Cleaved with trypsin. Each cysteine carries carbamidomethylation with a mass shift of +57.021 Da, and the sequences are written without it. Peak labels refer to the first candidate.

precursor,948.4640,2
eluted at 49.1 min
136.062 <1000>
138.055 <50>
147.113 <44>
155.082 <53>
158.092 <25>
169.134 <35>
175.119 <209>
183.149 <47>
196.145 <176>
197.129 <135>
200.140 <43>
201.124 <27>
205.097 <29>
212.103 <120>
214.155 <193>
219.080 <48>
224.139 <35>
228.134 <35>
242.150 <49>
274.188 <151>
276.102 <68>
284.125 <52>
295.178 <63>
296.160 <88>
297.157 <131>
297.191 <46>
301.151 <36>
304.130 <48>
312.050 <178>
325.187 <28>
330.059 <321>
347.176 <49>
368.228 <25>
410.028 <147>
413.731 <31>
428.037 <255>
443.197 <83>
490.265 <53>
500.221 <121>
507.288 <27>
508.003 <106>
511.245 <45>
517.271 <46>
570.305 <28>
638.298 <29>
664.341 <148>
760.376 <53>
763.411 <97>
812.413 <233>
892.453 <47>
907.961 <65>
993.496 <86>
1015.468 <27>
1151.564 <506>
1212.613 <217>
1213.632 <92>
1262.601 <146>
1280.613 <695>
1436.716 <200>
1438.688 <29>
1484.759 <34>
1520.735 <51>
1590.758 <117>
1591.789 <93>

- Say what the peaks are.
  - 175.119: y1 +R
- 274.188: y2 +V
- 517.271: y4 +NE
- 664.341: y5 +F
- 763.411: y6 +V
- 892.453: y7 +E
- 993.496: y8 +T
- 1151.564: y10 +GT
- 1280.613: y11 +E
- 1436.716: y13 +GV
- 242.150: b2 +QI
- 158.092: y1-NH3
- 1262.601: y11-H2O
- 224.139: b2-H2O
- 295.178: b3-H2O
- 296.160: b3-NH3
- 443.197: b4-NH3
- 500.221: b5-NH3
- 214.155: a2
- 276.102: int(AM(ox)G)

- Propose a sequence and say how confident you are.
  QIAM(ox)GVEGTTEVFNEVR (secure)

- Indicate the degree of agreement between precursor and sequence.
  Against the calculated m/z of 948.4620, the error is +2.1 ppm.

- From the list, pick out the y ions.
  y1, y2, y4, y5, y6, y7, y8, y10, y11 and y13.